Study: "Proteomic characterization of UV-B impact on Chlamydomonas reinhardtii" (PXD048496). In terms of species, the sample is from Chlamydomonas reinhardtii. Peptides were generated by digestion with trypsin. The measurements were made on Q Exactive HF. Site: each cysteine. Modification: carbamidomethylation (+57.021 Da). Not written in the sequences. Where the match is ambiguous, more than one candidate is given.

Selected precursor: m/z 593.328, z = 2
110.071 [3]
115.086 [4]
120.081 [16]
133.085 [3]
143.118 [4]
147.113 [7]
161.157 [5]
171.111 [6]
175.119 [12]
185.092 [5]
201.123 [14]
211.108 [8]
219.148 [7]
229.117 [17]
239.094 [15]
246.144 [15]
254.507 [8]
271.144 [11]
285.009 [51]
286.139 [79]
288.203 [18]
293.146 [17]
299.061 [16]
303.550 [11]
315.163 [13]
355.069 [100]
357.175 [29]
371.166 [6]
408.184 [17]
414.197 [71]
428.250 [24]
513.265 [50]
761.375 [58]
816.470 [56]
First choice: [+27.9949]-TVGAGVVTNIVQ
How sure: high, 90%
Competing matches: none
Mods: formylation on the N-terminus
Calculated mass: 1184.6401 Da
Intensity explained: 41%
Bonds covered: 6 of 11
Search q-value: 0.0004
Source protein: Elongation factor Tu, chloroplastic (tufA, P17746)
Organism: Chlamydomonas reinhardtii
Annotated peaks: 286.139 = b3, 414.197 = b5, 513.265 = b6, 357.175 = b4, 428.250 = internal VTNI, 229.117 = b2, 246.144 = y2, 201.123 = a2, 315.163 = internal VTN, 211.108 = b2-H2O